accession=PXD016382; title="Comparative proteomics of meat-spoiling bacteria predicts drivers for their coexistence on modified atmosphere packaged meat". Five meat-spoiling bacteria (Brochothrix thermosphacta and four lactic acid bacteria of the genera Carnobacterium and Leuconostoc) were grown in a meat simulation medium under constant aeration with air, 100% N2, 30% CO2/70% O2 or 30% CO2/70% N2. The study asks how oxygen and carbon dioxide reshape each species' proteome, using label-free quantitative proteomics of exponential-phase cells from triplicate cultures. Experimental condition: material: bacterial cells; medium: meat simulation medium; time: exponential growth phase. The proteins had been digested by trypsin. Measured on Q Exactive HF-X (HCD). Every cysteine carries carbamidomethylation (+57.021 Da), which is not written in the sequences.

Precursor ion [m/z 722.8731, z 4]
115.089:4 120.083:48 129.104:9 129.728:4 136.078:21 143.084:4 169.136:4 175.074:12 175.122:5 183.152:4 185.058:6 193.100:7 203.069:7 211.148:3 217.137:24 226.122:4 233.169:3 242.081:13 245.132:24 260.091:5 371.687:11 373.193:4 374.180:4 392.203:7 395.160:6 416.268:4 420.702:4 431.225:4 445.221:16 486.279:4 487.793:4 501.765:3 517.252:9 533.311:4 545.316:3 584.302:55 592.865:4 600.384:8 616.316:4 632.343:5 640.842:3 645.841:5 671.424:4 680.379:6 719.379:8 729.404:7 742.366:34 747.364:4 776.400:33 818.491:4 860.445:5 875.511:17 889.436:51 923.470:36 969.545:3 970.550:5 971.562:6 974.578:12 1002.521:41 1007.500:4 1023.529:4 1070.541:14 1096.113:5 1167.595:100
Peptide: DSGYSSTPVTFKDGFDPIVGFAPDKLK (very likely)
Modifications: none | Monoisotopic mass: 2887.4280 Da | Intensity explained: 23% | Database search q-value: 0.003 | Organism: Brochothrix thermosphacta | Measured neutral mass: 2887.463 Da | Stretches of unproven order: D1-S2, Y4-T7, P8-D16, P17-I18, P23-K27
Fragment annotation:
ion	m/z
y5	600.384
y6	671.424
y7	818.491
y8	875.511
y9	974.578
y9²⁺	487.793
y11²⁺	592.865
y20²⁺	1096.113
b2	203.069
b3	260.091
b19²⁺	1007.500
y1-H2O	129.104
b2-H2O	185.058
b3-H2O	242.081
a2	175.074
F immonium	120.083
Y immonium	136.078
Probable co-eluting peptide: AAMKDPQFIPFFGSSELQR [z=3] - b2 143.084, y1 175.122, y3 416.268, b5 517.252, y4 545.316, y5 632.343, y6 719.379, b7 742.366, y7 776.400, b8 889.436, y8 923.470, b9 1002.521, y9 1070.541, y10 1167.595